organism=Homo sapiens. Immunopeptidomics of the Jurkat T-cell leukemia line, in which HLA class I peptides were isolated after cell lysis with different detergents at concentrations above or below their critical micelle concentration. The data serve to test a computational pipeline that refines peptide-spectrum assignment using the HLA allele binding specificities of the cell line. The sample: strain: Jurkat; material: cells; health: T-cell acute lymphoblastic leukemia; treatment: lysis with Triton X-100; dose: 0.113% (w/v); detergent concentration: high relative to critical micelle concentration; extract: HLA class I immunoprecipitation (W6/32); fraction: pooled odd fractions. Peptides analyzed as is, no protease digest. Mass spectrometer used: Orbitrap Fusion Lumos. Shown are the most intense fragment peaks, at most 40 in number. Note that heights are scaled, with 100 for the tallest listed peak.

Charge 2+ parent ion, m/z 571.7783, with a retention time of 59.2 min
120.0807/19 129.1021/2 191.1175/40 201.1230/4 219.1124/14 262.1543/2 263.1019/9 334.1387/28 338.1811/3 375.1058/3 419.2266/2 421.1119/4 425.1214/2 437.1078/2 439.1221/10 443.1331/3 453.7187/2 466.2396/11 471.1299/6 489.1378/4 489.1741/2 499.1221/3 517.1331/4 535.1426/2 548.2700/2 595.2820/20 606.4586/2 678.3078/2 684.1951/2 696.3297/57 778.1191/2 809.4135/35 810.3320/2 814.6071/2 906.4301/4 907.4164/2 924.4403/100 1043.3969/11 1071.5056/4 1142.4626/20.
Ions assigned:
338.1811  y_2
466.2396  y_3
595.2820  y_4
696.3297  y_5
809.4135  y_6
924.4403  y_7
1071.5056  y_8
219.1124  b_2
334.1387  b_3
548.2700  b_5
906.4301  y_7-H2O
907.4164  y_7-NH3
453.7187  y_7-H2O^2
191.1175  a_2
263.1019  internal FD
120.0807  immonium F
Match: AFDLTEQRY, 0.99
Modified residues: none | Monoisotopic mass: 1141.5404 Da | Cleavages seen: 7 of 8 | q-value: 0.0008 | From protein: Serine/threonine-protein kinase tousled-like 2 (TLK2, Q86UE8) | Protein positions: 479-487 | Species: Homo sapiens | Residues the ladder does not order: R8-Y9